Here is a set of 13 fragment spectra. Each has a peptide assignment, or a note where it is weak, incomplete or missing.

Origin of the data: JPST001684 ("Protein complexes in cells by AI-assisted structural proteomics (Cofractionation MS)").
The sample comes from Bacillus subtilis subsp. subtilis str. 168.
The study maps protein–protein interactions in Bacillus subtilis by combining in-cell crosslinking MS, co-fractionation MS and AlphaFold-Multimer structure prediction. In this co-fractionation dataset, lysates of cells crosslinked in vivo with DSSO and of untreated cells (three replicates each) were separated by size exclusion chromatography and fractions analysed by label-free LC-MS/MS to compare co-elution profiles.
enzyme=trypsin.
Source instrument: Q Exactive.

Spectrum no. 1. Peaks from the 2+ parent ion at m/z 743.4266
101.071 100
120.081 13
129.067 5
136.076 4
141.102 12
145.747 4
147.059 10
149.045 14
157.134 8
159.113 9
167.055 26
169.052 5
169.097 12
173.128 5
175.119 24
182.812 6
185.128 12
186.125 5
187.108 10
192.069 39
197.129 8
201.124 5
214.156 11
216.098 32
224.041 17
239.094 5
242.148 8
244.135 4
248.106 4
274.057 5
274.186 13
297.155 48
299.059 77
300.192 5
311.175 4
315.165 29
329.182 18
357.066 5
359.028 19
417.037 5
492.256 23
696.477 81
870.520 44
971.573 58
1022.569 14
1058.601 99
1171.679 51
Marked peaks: y1 +R 175.119, y2 +V 274.186, y6 696.477, y7 +C[+71.0371] 870.520, y8 +T 971.573, y9 +S 1058.601, y10 +L 1171.679, b2 +VS 187.108, b3 +Q 315.165, b2-H2O 169.097, b3-H2O 297.155, a2 159.113, int LS-CO 173.128, int PV 197.129, int LS 201.124, int QL-CO 214.156, int SQ 216.098, int QL 242.148, int SQL 329.182, immonium Q 101.071
Putative IDs:
1) VSQLSTC[+71.0371]PVLIVR	strong, 90%

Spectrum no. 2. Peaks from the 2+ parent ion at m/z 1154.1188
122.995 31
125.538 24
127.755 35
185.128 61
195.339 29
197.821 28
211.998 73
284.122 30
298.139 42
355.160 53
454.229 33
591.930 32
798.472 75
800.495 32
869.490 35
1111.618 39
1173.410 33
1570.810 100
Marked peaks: y7 798.472, y10 +IEA 1111.618, y14 1570.810, b2 +IA 185.128, int GPE 284.122, int PEA 298.139, int GPEA 355.160, int PEAVG 454.229
Putative IDs:
1) IAVGPEAVGC[+71.0371]IDIEAPVIDNLK	weak, 60%

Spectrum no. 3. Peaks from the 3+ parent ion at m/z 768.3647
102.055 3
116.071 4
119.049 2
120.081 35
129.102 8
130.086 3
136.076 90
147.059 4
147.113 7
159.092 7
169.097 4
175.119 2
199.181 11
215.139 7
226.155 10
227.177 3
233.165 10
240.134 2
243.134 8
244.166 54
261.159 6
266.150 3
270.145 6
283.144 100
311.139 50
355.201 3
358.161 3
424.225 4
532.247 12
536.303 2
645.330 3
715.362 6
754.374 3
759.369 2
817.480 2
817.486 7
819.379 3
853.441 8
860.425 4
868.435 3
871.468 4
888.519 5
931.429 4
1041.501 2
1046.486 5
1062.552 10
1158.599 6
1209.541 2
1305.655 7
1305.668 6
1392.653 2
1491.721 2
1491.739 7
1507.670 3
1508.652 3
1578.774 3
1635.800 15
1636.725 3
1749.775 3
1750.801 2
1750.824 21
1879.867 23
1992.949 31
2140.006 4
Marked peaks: y1 +K 147.113, y2 +P 244.166, y7 715.362, y8 +R 871.468, y10 +C[+71.0371]L 1158.599, y11 +F 1305.668, y12 +W 1491.739, y13 +S 1578.774, y14 +G 1635.800, y15 +D 1750.824, y16 +E 1879.867, y17 +L 1992.949, y18 +F 2140.006, b2 +YF 311.139, b3 +L 424.225, y1-H2O 129.102, y1-NH3 130.086, y2-H2O 226.155, y3-H2O 355.201, y16-H2O 2+ 931.429, a2 283.144, int LE-CO 215.139, int FL-CO 233.165, int LE 243.134, int FL 261.159, int LED 358.161, immonium E 102.055, immonium F 120.081, immonium Y 136.076, immonium W 159.092
Putative IDs:
1) YFLEDGSWFC[+71.0371]LRPSGTEPK	strong, 90%

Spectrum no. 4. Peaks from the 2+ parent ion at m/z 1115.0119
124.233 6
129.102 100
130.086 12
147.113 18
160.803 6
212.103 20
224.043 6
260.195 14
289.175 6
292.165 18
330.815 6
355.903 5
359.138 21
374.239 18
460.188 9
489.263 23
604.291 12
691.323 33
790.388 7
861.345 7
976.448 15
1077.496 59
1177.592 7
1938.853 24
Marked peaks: y1 +K 147.113, y2 +L 260.195, y3 +N 374.239, y4 +D 489.263, y5 +D 604.291, y6 +S 691.323, y7 +V 790.388, y9 +GE 976.448, y10 +T 1077.496, b2 +YK 292.165, y1-H2O 129.102, y1-NH3 130.086, int PN 212.103, int PNM[+15.9949] 359.138
Putative IDs:
1) YKPNM[+15.9949]TC[+71.0371]QVTGEVSDDNLK	strong, 90%

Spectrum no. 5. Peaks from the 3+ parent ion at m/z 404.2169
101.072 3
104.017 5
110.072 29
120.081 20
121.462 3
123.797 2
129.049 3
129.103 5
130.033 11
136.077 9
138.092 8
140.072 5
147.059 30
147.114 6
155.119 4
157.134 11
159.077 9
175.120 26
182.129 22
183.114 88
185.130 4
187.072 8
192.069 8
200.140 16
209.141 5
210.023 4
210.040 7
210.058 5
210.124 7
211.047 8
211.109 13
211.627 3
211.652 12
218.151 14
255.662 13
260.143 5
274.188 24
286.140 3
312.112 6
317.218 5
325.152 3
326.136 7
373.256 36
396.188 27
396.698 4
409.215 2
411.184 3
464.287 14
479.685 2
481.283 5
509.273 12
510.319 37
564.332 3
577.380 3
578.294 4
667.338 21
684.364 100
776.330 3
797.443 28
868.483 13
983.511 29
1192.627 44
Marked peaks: y1 +R 175.120, y2 +V 274.188, y3 +V 373.256, y4 +H 510.319, y4 2+ 255.662, y5 +C[+71.0371] 684.364, y6 +I 797.443, y7 +A 868.483, y8 +D 983.511, y5-NH3 667.338, b2-H2O 210.124, b2-NH3 211.109, b3-H2O 325.152, b3-NH3 326.136, b4-H2O 396.188, b5-H2O 509.273, b7-NH3 2+ 411.184, a1 101.072, a2 200.140, int AI-CO 157.134, int DA-CO 159.077, int AI 185.130, int DA 187.072, int VDA 286.140, int C[+71.0371]H 312.112, immonium H 110.072
Putative IDs:
1) QVDAIC[+71.0371]HVVR	strong, 90%

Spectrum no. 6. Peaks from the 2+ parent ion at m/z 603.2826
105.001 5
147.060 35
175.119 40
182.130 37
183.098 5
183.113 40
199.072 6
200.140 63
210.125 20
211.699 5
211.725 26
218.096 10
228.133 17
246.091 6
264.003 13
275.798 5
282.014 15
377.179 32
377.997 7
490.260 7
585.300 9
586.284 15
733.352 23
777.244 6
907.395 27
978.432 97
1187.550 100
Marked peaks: y1 +R 175.119, y3 +SD 377.179, y4 +I 490.260, y6 +EN 733.352, y7 +C[+71.0371] 907.395, y8 +A 978.432, b2 +QV 228.133, b2-H2O 210.125, a2 200.140, int AC[+71.0371]-CO 218.096, int AC[+71.0371] 246.091
Putative IDs:
1) QVAC[+71.0371]ENISDR	strong, 90%

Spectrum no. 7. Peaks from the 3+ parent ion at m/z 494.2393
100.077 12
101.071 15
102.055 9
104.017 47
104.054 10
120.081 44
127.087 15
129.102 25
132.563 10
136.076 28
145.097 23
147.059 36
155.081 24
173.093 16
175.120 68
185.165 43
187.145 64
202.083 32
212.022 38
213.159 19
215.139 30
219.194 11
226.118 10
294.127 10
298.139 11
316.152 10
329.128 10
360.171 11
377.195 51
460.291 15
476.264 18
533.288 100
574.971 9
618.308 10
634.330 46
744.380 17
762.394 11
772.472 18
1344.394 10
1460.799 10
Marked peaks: y1 +R 175.120, y3 +MA 377.195, y4 +V 476.264, y5 +G 533.288, y6 +T 634.330, y8 +GA 762.394, b2 +AT 173.093, y3-NH3 360.171, y8-H2O 744.380, b2-H2O 155.081, b3-H2O 329.128, a2 145.097, int GPA 226.118, immonium M 104.054, immonium F 120.081
Putative IDs:
1) ATC[+71.0371]FGPAGATGVMAR	strong, 90%

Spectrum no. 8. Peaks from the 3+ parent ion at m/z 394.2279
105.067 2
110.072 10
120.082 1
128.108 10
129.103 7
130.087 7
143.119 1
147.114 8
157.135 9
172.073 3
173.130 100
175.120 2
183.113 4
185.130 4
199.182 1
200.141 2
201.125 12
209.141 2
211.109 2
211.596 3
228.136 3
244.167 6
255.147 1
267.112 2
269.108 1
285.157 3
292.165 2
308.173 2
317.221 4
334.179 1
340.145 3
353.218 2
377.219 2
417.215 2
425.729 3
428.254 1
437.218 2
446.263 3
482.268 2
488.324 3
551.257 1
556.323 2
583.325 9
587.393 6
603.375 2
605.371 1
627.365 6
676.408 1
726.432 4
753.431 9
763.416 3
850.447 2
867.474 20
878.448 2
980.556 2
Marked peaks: y1 +K 147.114, y3 +GL 317.221, y4 +E 446.263, y5 +H 583.325, y5 2+ 292.165, y7 +GL 753.431, y7 2+ 377.219, y8 +N 867.474, y9 +I 980.556, b2 +SI 201.125, b4 +IN 428.254, y1-H2O 129.103, y1-NH3 130.087, y8-NH3 850.447, y8-NH3 2+ 425.729, y9-NH3 2+ 482.268, b2-H2O 183.113, a2 173.130, int NG 172.073, int IN-CO 200.141, int IN 228.136, int HE 267.112, int ING 285.157, int GLH 308.173, int GLHE 437.218, immonium H 110.072
Putative IDs:
1) SIINGLHEGLK	very strong, 99%

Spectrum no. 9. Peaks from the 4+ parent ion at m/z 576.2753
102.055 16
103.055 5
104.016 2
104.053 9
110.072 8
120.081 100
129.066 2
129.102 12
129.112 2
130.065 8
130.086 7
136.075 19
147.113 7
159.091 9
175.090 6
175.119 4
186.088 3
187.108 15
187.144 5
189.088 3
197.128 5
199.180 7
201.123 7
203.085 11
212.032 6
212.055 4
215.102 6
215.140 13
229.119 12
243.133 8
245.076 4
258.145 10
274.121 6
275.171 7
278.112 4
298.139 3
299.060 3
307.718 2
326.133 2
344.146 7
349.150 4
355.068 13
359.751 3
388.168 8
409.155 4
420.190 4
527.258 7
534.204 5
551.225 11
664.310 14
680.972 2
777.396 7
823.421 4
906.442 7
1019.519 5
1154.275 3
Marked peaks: y1 +K 147.113, y2 +Q 275.171, y4 +HD 527.258, y5 +H 664.310, y6 +L 777.396, y7 +E 906.442, y8 +I 1019.519, b2 +MA 203.085, b3 +A 274.121, b4 +N 388.168, b5 +Y 551.225, y1-H2O 129.102, y1-NH3 130.086, y2-NH3 258.145, b5-NH3 534.204, a2 175.090, int AN 186.088, int DV-CO 187.108, int VE-CO 201.123, int DV 215.102, int EI-CO 215.140, int VE 229.119, int EI 243.133, int ED 245.076, int NY 278.112, int EDV-H2O 326.133, int EDV 344.146, int ANY 349.150, int AANY 420.190, immonium E 102.055, immonium M 104.053, immonium H 110.072, immonium F 120.081, immonium Y 136.075
Putative IDs:
1) MAANYFEDVEIIELHHDQK	very strong, 99%

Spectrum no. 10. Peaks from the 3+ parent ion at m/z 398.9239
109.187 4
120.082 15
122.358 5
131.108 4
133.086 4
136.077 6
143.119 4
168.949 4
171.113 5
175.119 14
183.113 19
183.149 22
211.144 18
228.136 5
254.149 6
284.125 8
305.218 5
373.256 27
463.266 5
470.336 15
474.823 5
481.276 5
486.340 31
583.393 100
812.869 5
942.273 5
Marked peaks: y1 +R 175.119, y3 +VV 373.256, y4 +L 486.340, y5 +P 583.393, b2 +QV 228.136, b5-H2O 481.276, int GL-CO 143.119, int GL 171.113, int LP-CO 183.149, int LP 211.144
Putative IDs:
1) QVGLTLPLVVR	very strong, 99%

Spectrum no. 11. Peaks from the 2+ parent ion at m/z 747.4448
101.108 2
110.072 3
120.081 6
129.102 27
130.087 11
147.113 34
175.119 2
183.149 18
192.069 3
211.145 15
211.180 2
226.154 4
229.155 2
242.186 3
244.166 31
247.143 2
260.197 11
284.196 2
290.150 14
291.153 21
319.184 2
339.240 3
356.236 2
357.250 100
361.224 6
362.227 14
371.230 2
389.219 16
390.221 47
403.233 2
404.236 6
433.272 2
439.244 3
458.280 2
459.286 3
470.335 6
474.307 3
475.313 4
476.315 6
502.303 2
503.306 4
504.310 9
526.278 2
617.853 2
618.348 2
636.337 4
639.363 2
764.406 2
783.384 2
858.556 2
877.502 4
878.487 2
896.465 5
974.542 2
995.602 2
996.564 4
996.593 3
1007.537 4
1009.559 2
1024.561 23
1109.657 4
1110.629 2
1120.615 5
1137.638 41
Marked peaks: y1 +K 147.113, y2 +L 260.197, y3 +P 357.250, y4 +I 470.335, y7 +QLF 858.556, y8 +H 995.602, b2 +KL 242.186, b3 +E 371.230, b5 +QH 636.337, b6 +Q 764.406, b7 +L 877.502, b7 2+ 439.244, b8 +F 1024.561, b9 +I 1137.638, b10 2+ +P 617.853, y1-H2O 129.102, y1-NH3 130.087, y3-H2O 339.240, y10-NH3 2+ 618.348, b8-NH3 1007.537, b9-NH3 1120.615, a1 101.108, a8 996.564, int IP-CO 183.149, int IP 211.145, int QLF 389.219, int QLFI 502.303, int HQLF 526.278, immonium H 110.072, immonium F 120.081
Putative IDs:
1) KLEQHQLFIPLK	very strong, 99%

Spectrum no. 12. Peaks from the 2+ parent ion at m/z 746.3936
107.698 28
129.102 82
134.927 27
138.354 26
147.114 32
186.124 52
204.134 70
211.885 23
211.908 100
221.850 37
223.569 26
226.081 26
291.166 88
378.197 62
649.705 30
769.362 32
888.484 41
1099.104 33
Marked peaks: y1 +K 147.114, y2 +G 204.134, y3 +S 291.166, y4 +S 378.197, b8 888.484, y1-H2O 129.102, y2-H2O 186.124
Putative IDs:
1) GRIIEVYGPESSGK	strong, 90%

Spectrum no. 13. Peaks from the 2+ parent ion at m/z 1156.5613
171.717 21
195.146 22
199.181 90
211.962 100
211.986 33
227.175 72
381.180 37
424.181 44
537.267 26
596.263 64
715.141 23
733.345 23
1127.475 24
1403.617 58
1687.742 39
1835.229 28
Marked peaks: y3 +M(+15.99)SK 381.180, y5 +TN 596.263, y10 1127.475, y12 +YI 1403.617, y15 +GNI 1687.742, b2 +LI 227.175, a2 199.181
Putative IDs:
1) LIEPTAGNIYIDGDMITNM(+15.99)SK	strong, 90%